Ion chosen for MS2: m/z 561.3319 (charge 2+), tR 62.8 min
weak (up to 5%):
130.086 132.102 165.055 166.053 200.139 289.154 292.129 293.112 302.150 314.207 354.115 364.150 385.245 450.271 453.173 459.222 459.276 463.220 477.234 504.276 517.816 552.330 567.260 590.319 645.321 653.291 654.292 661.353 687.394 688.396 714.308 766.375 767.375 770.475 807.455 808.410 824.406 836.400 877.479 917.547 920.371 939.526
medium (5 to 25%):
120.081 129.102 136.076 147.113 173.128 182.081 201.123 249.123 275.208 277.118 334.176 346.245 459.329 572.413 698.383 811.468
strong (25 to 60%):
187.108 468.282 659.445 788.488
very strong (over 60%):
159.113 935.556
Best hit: SVFESLIAKK
Estimated confidence: 99%
PTMs: none; Elemental formula: C52H88N12O15; Mass error: +0.0 ppm; Share of listed intensity explained: 81%; Cleavages seen: 9 of 9; Protein match: 1-phosphatidylinositol 3-phosphate 5-kinase (PIKFYVE, Q9Y2I7); Precursor neutral mass: 1120.649 Da
Identified fragments: {"y(8)": 935.556, "a(2)": 159.113, "y(8)^2+": 468.282, "y(7)": 788.488, "y(6)": 659.445, "b(2)": 187.108, "imm F": 120.081, "int SL-CO": 173.128, "int FE": 277.118, "y(3)": 346.245, "int FE-CO": 249.123, "y(4)": 459.329, "y(1)-H2O": 129.102, "y(2)": 275.208, "y(5)": 572.413, "b(3)": 334.176, "int SL": 201.123, "y(1)": 147.113, "y(9)^2+": 517.816, "y(8)-H2O": 917.547, "int AK": 200.139, "int FES": 364.150, "y(7)-H2O": 770.475, "int FESL": 477.234, "b(6)-H2O": 645.321, "y(8)-H2O^2+": 459.276, "y(1)-NH3": 130.086, "int SLI": 314.207, "int SLIA": 385.245, "precursor-H2O^2+": 552.330, "b(4)": 463.220}

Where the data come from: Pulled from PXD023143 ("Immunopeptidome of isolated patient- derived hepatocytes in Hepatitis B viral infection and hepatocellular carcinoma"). Sample: Homo sapiens. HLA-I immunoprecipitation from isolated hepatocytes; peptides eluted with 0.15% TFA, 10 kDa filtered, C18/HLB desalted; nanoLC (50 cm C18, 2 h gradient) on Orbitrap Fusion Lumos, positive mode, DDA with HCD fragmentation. Recorded for this sample: extract: HLA-I bound peptides (immunoprecipitation). Measurement was carried out with no protease digestion. MS instrument: Orbitrap Fusion Lumos | fragmentation: HCD.